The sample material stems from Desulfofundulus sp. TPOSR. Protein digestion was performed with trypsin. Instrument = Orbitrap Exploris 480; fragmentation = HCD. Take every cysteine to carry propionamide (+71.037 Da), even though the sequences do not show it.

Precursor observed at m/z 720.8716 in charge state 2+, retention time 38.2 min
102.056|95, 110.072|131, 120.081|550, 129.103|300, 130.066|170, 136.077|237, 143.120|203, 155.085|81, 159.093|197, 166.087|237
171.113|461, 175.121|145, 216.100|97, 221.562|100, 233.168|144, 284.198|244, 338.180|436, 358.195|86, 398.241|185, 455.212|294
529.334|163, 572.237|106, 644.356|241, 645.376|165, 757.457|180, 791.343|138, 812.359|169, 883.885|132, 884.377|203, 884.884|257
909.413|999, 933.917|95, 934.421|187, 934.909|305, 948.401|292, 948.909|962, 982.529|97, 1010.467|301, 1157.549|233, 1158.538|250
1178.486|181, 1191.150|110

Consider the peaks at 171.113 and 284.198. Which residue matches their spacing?
For a gap of 113.085, the match is leucine or isoleucine (L/I), with residue mass 113.084.

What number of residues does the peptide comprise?
It has 12 residues.

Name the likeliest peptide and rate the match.
AVLFTPPDFDYR (prob. 90%)

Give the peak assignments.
{"120.08": "immonium F", "136.08": "immonium Y", "143.12": "a(2)+", "171.11": "b(2)+", "175.12": "y(1)+", "284.20": "b(3)+", "338.18": "y(2)+", "455.21": "y(7)++", "572.24": "int(PPDFD)", "812.36": "y(6)+", "909.41": "y(7)+", "1010.47": "y(8)+", "1157.55": "y(9)+"}

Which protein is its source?
Methyltransferase domain-containing protein (GFC01_04210, A0A6N7IPG7, Desulfofundulus thermobenzoicus), residues 189 to 200.

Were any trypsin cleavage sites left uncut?
No, none.

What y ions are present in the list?
y1, y2, y6, y7, y8 and y9.

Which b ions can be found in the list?
b2 and b3.